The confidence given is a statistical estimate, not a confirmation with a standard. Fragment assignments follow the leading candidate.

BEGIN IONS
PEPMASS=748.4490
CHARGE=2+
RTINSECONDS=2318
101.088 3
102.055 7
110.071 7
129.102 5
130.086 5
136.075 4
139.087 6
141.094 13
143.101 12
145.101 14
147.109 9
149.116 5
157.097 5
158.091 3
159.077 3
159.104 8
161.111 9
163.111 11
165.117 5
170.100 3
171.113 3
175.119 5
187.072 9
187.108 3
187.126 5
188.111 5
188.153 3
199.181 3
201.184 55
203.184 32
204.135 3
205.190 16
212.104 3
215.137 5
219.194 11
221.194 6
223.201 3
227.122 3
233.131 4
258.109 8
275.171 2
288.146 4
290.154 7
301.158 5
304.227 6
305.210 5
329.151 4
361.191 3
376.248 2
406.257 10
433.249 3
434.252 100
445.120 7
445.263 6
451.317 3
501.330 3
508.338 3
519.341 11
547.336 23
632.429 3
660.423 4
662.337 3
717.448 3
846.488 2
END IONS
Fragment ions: {"y1": 451.32, "y2": 508.34, "b1": 434.25, "b2": 547.34, "b3": 660.42, "b4": 717.45, "b5": 846.49, "a1": 406.26, "a2": 519.34, "a3": 632.43, "internal-GEA": 258.11, "E immonium": 102.06, "whole tag": 305.21}
Putative IDs: {"(+304.21)-ELIGEAAGK(+304.21)": "very strong"}
PTMs: an iTRAQ 8-plex tag on the N-terminus and an iTRAQ 8-plex tag on K9 | Elemental formula: C52[13C]14H114N16[15N]2O20 | Monoisotopic mass: 1494.8867 Da | Bonds covered: 7 of 8 | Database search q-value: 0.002 | Measured neutral mass: 1494.883 Da

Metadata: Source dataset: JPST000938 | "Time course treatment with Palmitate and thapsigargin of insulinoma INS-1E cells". The sample comes from Rattus rattus. The sample: material: INS-1E insulinoma cells; strain: INS-1E. Digestion protease: trypsin. The peptide ions were fragmented by HCD; the mass spectrometer was LTQ Orbitrap Velos.